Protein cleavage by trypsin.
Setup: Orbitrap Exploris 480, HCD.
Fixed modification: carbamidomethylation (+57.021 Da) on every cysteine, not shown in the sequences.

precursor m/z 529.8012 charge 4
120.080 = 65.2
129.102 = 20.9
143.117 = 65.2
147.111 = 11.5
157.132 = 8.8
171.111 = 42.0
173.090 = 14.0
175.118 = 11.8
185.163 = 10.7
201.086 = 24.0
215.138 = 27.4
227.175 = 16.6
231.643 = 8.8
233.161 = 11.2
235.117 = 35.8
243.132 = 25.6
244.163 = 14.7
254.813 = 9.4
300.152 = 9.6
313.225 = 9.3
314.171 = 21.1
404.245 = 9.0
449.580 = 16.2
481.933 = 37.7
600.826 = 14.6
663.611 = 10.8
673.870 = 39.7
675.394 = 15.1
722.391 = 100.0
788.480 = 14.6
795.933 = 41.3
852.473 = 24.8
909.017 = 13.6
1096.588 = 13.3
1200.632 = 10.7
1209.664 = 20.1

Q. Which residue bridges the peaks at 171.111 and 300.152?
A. A residue mass of 129.043, that of glutamate (E), matches the observed gap of 129.041.

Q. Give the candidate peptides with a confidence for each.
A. VAELLFPHLDIERPELPK
ID confidence: very strong
Lower-ranked matches: none

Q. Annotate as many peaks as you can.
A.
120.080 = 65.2 immonium F
129.102 = 20.9 y1-H2O
143.117 = 65.2 a2
147.111 = 11.5 y1
157.132 = 8.8 ?
171.111 = 42.0 b2
173.090 = 14.0 internal AE-CO
175.118 = 11.8 ?
185.163 = 10.7 ?
201.086 = 24.0 internal AE
215.138 = 27.4 internal EL-CO
227.175 = 16.6 internal LL
231.643 = 8.8 ?
233.161 = 11.2 ?
235.117 = 35.8 internal PH
243.132 = 25.6 internal EL
244.163 = 14.7 y2
254.813 = 9.4 ?
300.152 = 9.6 b3
313.225 = 9.3 ?
314.171 = 21.1 ?
404.245 = 9.0 ?
449.580 = 16.2 y11+++
481.933 = 37.7 y12+++
600.826 = 14.6 ?
663.611 = 10.8 ?
673.870 = 39.7 y11++
675.394 = 15.1 ?
722.391 = 100.0 y12++
788.480 = 14.6 ?
795.933 = 41.3 y13++
852.473 = 24.8 y14++
909.017 = 13.6 y15++
1096.588 = 13.3 y9
1200.632 = 10.7 ?
1209.664 = 20.1 y10

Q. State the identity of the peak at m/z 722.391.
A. m/z 722.391 represents y12++, namely the last 12 residues (PHLDIERPELPK), charge 2+.

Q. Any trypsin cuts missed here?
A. None were missed.

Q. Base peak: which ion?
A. Identity of m/z 722.391: y12++ - the last 12 residues (PHLDIERPELPK), charge 2+.